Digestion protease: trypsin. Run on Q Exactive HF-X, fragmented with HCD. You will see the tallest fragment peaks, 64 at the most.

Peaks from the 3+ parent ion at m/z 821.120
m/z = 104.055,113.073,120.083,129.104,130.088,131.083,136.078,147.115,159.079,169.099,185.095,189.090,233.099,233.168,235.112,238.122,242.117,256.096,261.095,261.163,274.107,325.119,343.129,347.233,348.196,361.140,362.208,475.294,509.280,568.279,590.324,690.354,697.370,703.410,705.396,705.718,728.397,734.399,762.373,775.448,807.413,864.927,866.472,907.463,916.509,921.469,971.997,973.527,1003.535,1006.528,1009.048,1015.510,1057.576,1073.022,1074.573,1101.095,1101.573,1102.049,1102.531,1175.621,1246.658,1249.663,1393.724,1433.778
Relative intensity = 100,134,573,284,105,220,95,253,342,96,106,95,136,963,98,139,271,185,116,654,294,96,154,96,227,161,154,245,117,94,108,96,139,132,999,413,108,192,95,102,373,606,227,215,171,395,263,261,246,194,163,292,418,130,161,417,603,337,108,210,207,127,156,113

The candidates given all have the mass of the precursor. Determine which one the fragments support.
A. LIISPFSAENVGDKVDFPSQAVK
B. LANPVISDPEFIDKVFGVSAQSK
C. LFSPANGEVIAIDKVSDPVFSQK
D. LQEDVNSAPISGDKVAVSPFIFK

C, that is, LFSPANGEVIAIDKVSDPVFSQK. Matched b and y ions stand at 1 for A, 2 for B, 16 for C and 1 for D.

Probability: 90%
Annotation: y1 at 147.12, y3 at 362.21, y4 at 509.28, y6 at 705.40, y8 at 907.46, y9 at 1006.53, y11 at 1249.66, y13 at 1433.78, y17(2+) at 916.51, y18(2+) at 973.53, y19(2+) at 1009.05, y20(2+) at 1057.58, y21(2+) at 1101.10, y21(3+) at 734.40, b2 at 261.16, b3 at 348.20, b14(2+) at 728.40, y1-H2O at 129.10, y1-NH3 at 130.09, a2 at 233.17, internal PA at 169.10, internal SP at 185.10, internal FS at 235.11, internal PANGEV at 568.28, immonium F at 120.08